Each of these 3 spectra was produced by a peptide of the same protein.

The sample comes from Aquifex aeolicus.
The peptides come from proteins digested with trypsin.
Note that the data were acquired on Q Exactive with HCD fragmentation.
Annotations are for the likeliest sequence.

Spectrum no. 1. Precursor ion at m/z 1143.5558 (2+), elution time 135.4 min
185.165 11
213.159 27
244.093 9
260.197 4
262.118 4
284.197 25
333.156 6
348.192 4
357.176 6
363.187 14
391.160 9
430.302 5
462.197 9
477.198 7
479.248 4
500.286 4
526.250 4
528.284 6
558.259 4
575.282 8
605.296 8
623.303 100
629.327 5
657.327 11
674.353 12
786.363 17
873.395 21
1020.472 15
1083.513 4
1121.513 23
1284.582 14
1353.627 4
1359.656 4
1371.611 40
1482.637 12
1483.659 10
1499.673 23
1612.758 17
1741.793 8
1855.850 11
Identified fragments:
363.19 → y3 +SEK
526.25 → y4 +Y
623.30 → y5 +P
786.36 → y6 +Y
873.40 → y7 +S
1020.47 → y8 +F
1121.51 → y9 +T
1284.58 → y10 +Y
1371.61 → y11 +S
1499.67 → y12 +Q
1612.76 → y13 +L
1741.79 → y14 +E
1855.85 → y15 +N
213.16 → b2 +VL
284.20 → b3 +A
674.35 → b6 +FNE
605.30 → y5-H2O
1482.64 → y12-NH3
528.28 → b5-NH3
657.33 → b6-NH3
185.17 → a2
244.09 → int NE
262.12 → int FN
333.16 → int AFN
357.18 → int NEL
391.16 → int FNE
462.20 → int AFNE
477.20 → int PYSE
Sequence: VLAFNELQSYTFSYPYSEK
Chance of being right: 0.99
Lower-ranked matches: nothing close

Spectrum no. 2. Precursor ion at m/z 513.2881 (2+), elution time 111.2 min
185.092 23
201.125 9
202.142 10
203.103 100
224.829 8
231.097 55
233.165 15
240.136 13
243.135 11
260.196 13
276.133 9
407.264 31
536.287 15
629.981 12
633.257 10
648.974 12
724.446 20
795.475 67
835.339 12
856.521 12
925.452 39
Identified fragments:
260.20 → y2 +LK
407.26 → y3 +F
795.48 → y7
231.10 → b2 +TE
203.10 → a2
276.13 → int AGF
Sequence: TEAGFIFLK
Chance of being right: 0.99
Lower-ranked matches: nothing close

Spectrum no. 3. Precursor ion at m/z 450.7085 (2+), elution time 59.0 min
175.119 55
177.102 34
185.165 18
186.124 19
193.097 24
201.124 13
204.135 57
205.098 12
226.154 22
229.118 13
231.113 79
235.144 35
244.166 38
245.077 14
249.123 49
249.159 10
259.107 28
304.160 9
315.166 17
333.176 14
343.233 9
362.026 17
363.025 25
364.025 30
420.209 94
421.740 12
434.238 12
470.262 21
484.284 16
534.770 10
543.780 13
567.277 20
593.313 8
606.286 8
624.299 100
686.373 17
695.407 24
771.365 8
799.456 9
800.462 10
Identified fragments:
204.14 → y2 +GK
333.18 → y3 +E
420.21 → y4 +S
567.28 → y5 +F
624.30 → y6 +G
771.37 → y7 +F
186.12 → y2-H2O
315.17 → y3-H2O
606.29 → y6-H2O
259.11 → b2-H2O
249.12 → a2
Sequence: EFGFSEGK
Chance of being right: 0.99
Lower-ranked matches: nothing close

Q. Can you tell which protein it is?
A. CRISPR-associated helicase Cas3 (aq_371, O66694).

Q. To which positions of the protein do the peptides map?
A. EFGFSEGK (138-145), TEAGFIFLK (251-259), VLAFNELQSYTFSYPYSEK (663-681).

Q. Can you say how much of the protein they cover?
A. 36 of 729 residues covered (5%).